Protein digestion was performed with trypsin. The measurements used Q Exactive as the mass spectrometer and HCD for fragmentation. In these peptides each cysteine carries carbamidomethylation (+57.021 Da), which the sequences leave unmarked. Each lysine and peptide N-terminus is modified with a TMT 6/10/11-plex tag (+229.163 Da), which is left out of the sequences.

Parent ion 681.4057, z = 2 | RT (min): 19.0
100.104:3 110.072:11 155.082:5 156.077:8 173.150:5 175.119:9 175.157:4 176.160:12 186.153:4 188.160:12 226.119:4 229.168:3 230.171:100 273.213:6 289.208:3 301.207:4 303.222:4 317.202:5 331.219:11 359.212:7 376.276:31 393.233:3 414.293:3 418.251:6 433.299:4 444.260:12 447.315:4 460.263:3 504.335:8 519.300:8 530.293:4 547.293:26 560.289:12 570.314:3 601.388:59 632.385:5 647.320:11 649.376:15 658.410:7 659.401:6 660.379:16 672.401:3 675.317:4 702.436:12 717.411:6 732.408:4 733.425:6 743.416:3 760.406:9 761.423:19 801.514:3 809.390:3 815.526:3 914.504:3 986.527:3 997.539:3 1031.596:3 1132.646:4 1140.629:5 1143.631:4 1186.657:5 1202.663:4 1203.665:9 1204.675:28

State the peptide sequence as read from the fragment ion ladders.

The precursor has m/z 681.4057 and charge 2+, which gives a neutral mass of 1360.797 Da.

y series (read from the C-terminus; start 19.018, water plus a proton):
y1 376.276: +357.258 = K(+229.16)
y2 504.335: +128.059 = Q
y3 601.388: +97.053 = P
y4 702.436: +101.048 = T
y5 815.526: +113.090 = L/I
y7 1031.596: +216.070 = tentatively D + T, or E + S, order unknown
MH+ exceeds the last y ion by 330.21, corresponding to T with the terminal +229.16

Here is the b series, read from the N-terminus and starting from a proton (1.007):
b1 331.219: +330.212 = T with the terminal +229.16
b2 418.251: +87.032 = S
b3 547.293: +129.042 = E
b4 660.379: +113.086 = L/I
b5 761.423: +101.044 = T
Beyond the last b ion, up to the whole peptide (MH+, less water): 582.37 = a gap, not read here

For the matched peptide, TSEITPQK, the calculated mass is 1360.797 Da. Telling L from I takes more than these masses.

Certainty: very high
Fragment assignments:
230.171 intact tag
601.388 y(3)
376.276 y(1)
547.293 b(3)
761.423 b(5)
660.379 b(4)
702.436 y(4)
331.219 b(1)
504.335 y(2)
519.300 a(3)
418.251 b(2)
733.425 a(5)
632.385 a(4)
303.222 a(1)
743.416 b(5)-18
815.526 y(5)
672.401 prec-18(2+)
1031.596 y(7)